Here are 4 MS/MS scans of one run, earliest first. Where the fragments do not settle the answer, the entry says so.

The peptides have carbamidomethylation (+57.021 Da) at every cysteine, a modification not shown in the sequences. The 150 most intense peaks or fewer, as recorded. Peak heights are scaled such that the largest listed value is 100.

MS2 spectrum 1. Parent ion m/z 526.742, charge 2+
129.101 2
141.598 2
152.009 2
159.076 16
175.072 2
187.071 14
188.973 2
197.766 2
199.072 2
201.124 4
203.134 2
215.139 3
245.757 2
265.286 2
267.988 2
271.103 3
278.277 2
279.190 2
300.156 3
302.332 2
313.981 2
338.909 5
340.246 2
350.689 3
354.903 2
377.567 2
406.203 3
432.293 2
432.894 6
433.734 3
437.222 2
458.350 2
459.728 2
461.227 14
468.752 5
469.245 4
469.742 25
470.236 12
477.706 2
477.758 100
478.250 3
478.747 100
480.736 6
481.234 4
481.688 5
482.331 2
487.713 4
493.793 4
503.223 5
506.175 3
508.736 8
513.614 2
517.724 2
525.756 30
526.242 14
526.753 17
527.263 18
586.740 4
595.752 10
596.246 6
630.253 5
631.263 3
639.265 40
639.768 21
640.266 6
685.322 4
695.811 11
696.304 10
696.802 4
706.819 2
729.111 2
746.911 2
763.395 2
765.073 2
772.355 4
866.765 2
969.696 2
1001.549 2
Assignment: no confident match

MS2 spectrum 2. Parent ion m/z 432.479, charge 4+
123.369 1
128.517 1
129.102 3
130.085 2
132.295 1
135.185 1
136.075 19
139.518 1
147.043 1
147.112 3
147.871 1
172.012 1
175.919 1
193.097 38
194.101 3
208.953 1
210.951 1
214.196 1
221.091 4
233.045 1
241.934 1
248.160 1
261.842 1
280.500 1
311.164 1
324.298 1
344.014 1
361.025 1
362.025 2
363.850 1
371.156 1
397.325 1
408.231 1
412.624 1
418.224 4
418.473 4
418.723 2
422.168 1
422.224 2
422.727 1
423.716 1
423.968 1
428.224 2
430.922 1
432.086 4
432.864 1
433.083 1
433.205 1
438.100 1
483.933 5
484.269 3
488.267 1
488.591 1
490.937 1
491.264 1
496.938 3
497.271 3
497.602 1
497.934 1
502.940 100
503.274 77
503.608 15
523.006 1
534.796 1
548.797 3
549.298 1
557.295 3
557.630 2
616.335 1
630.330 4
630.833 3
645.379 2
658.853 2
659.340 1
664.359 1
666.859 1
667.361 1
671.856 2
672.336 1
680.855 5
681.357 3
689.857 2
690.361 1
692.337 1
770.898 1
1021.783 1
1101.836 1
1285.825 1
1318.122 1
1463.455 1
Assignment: QAANSGVRFTAYNSIK
Match confidence: toss-up
Assignments: 129.102 (y1-H2O), 130.085 (y1-NH3), 136.075 (immonium Y), 147.112 (y1), 428.224 (p-NH3^4), 671.856 (y12^2)

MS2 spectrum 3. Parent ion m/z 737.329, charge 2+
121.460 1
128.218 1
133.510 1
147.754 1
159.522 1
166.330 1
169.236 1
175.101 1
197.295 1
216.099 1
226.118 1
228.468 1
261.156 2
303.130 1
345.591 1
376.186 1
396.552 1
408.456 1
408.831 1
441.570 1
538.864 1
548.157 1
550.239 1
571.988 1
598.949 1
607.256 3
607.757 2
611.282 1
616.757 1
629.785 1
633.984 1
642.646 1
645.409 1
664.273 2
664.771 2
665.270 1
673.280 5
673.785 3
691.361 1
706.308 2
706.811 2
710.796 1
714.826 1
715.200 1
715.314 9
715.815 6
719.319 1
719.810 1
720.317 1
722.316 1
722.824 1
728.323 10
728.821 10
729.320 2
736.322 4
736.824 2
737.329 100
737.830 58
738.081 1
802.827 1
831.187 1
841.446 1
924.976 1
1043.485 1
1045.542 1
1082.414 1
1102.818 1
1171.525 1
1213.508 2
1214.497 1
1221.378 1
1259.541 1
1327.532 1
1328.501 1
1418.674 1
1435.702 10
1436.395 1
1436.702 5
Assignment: none found

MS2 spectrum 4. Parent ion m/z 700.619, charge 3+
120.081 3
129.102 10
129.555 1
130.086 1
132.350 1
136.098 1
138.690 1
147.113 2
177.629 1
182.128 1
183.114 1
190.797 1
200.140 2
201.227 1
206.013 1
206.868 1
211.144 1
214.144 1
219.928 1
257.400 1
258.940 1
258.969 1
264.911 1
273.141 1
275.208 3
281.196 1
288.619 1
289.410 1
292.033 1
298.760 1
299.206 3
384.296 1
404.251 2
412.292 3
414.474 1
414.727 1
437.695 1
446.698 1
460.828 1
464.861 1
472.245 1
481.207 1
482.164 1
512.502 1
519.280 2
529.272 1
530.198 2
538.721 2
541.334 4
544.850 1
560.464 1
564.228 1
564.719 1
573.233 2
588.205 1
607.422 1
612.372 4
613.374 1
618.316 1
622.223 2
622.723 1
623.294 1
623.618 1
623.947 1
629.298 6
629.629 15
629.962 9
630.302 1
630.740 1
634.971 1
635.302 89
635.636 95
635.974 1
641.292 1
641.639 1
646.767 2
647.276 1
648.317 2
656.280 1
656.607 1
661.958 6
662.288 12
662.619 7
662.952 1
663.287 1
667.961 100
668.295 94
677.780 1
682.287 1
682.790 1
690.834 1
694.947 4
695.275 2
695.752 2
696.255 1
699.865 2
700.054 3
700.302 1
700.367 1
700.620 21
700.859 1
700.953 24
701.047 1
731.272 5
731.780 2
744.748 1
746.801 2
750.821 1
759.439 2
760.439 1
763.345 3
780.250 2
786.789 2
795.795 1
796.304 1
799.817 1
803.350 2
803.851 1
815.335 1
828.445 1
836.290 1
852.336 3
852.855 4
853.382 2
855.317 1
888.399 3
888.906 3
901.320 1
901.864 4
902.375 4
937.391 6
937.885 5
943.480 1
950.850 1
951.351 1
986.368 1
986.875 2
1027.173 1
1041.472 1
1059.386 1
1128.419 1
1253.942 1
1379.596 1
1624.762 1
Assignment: none found

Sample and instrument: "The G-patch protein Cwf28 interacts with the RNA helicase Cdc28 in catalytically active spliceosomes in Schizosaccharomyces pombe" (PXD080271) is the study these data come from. Sample from Schizosaccharomyces pombe. Protease used: trypsin. Fragment spectra were generated by HCD and measured on LTQ Orbitrap Elite.